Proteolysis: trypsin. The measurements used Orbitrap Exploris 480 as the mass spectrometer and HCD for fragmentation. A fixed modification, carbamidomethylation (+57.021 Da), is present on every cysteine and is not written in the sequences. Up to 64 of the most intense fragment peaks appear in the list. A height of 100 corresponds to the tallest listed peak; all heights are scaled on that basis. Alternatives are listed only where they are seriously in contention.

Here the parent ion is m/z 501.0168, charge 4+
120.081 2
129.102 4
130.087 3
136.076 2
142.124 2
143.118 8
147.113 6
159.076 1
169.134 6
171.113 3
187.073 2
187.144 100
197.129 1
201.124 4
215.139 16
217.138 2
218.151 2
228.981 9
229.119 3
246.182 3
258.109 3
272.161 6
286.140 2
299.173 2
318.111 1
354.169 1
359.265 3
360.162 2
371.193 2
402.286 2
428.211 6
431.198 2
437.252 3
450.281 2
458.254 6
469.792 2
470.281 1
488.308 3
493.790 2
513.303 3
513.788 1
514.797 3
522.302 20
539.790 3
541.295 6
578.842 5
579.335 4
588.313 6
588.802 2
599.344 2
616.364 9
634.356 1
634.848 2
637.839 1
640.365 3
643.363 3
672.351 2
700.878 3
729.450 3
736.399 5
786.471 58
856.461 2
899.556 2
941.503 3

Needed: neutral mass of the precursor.
A neutral mass of 2000.038 Da follows from (m/z − 1.00728) × 4.

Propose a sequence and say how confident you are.
#1 LMDAVADELGLGREEVRK, 0.99

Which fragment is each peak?
y1+: 147.113
y3+: 402.286
y7++: 437.252
y8++: 493.790
y9++: 522.302
y10++: 578.842
y11++: 643.363
y12++: 700.878
y13++: 736.399
b3+: 360.162
b4+: 431.198
y1-H2O+: 129.102
y1-NH3+: 130.087
y7-NH3+: 856.461
y9-H2O++: 513.303
y9-NH3++: 513.788
y11-H2O++: 634.356
y11-NH3++: 634.848
a2+: 217.138
Another precursor seems to contribute: TLGIQELVK (2+), giving b2+ 215.139, y2+ 246.182, b3+ 272.161, y3+ 359.265, y4+ 488.308, y5+ 616.364, y6+ 729.450, y7+ 786.471, y8+ 899.556